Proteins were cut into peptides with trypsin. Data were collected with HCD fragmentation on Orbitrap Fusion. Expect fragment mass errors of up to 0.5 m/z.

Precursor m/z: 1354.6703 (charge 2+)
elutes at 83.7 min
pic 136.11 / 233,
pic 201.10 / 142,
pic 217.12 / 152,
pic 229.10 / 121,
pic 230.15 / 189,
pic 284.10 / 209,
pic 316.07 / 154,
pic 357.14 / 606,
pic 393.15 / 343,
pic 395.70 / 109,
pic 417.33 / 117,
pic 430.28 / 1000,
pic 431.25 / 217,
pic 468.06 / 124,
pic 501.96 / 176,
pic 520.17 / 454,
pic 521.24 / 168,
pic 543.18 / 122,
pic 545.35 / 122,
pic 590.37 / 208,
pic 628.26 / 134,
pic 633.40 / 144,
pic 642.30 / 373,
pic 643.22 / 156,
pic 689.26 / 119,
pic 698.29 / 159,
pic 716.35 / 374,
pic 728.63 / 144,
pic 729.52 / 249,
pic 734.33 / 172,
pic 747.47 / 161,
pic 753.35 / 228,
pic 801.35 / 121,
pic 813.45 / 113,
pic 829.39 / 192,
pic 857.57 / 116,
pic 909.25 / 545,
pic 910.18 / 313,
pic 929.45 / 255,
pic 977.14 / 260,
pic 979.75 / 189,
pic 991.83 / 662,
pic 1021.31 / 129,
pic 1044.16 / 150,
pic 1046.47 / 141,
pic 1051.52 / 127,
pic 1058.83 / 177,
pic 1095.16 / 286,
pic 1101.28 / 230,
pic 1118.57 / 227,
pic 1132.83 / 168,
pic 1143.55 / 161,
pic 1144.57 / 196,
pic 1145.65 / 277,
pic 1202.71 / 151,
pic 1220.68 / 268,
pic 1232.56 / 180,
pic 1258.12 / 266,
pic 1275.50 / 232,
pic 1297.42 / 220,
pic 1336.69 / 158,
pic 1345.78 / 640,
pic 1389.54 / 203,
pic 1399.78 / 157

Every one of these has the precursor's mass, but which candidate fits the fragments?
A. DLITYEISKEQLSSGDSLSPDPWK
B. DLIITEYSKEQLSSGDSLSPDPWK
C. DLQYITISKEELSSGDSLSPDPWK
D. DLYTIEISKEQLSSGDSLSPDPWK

Answer: C

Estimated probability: 99%
Peaks accounted for:
- immonium Y, 136.11
- a2, 201.10
- b2, 229.10
- b3, 357.14
- y3, 430.28
- y3 M+1, 431.25
- b4, 520.17
- b4 M+1, 521.24
- y4, 545.35
- b5, 633.40
- y5, 642.30
- y5 M+1, 643.22
- b6-H2O, 716.35
- b6, 734.33
- b7-H2O, 829.39
- y8, 929.45
- y20++, 1095.16
- y12, 1275.50
- y23++, 1297.42
- precursor-H2O++, 1345.78